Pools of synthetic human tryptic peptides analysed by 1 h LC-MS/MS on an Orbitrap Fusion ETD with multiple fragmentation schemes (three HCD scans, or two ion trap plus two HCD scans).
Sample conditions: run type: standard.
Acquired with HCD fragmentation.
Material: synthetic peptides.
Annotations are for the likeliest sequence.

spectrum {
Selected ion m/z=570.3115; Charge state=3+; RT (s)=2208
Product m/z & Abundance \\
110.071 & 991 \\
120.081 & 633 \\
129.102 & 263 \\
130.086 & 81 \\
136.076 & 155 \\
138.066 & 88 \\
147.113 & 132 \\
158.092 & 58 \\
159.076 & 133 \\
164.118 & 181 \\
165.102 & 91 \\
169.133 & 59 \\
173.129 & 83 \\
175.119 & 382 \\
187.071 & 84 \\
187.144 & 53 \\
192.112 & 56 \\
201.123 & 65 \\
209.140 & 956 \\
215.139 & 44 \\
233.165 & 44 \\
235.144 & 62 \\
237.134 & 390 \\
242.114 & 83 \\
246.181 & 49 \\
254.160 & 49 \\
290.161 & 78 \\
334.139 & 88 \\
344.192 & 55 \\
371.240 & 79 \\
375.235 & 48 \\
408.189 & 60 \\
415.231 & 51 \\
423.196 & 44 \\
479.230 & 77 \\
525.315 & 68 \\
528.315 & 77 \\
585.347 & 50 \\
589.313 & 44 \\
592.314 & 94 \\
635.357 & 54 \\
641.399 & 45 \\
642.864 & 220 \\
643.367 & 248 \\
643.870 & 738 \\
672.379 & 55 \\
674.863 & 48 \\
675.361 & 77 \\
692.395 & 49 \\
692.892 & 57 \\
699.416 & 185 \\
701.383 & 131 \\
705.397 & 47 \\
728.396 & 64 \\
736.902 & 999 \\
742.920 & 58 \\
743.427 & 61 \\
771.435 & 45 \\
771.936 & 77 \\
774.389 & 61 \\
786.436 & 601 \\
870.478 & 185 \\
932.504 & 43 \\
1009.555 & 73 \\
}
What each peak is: [(175.119, "y1"), (375.235, "y3"), (699.416, "y6"), (870.478, "y8"), (643.870, "y11++"), (701.383, "y12++"), (736.902, "y13++"), (786.436, "y14++"), (237.134, "b2"), (423.196, "b4"), (158.092, "y1-NH3"), (1009.555, "y9-NH3"), (635.357, "y11-NH3++"), (290.161, "b3-H2O"), (209.140, "a2"), (159.076, "internal-AD-CO"), (173.129, "internal-LS-CO"), (187.071, "internal-AD"), (201.123, "internal-LS"), (334.139, "internal-ADF"), (110.071, "immonium H"), (120.081, "immonium F")]
Potential peptides: {"HVADFLRGNPNLSLR": "near certain"}
Modified residues: none
Cleavages seen: 8 of 14
Precursor neutral mass: 1707.913 Da
Order not shown by the fragments: F5-R7, G8-N9, P10-L12, S13-L14